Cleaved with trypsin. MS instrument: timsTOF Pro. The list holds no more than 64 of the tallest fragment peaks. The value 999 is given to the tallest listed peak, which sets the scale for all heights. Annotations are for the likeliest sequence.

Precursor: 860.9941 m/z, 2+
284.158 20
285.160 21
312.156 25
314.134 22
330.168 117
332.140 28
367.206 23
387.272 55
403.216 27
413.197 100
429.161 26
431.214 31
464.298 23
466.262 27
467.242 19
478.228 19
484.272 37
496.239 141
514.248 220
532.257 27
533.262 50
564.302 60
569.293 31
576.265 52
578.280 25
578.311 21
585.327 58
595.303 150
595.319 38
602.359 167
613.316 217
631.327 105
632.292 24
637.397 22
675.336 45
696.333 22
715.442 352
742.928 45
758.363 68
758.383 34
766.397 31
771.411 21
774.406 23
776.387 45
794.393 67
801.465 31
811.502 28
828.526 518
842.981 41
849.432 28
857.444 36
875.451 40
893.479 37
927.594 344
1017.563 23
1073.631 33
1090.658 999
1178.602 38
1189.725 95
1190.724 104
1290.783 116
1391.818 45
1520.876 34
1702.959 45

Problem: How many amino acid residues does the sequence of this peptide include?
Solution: Residues: 15.

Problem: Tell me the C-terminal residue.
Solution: R, arginine.

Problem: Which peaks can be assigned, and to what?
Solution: {"b3-H2O": 312.156, "b3": 330.168, "y3": 387.272, "a4": 403.216, "b4-H2O": 413.197, "b4": 431.214, "y8^2": 464.298, "b5-H2O": 514.248, "b5": 532.257, "y5-NH3": 585.327, "y5": 602.359, "b6-H2O": 613.316, "b6": 631.327, "y6": 715.442, "a7": 766.397, "b7-H2O": 776.387, "b7": 794.393, "y14-H2O^2": 801.465, "y7-NH3": 811.502, "y7": 828.526, "b8-H2O": 875.451, "y8": 927.594, "y9-NH3": 1073.631, "y9": 1090.658, "y10": 1189.725, "y10 13C": 1190.724, "y11": 1290.783, "y12": 1391.818, "y13": 1520.876}

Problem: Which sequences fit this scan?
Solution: TVETTVYVLLNTLVR
Posterior probability: 99%
Competing matches: -

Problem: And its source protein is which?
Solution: Complement system-related protein C5-1 (A0A5Q2U831, Cyprinus carpio), residues 1259 to 1273; it is shared, with other genes numbering 7.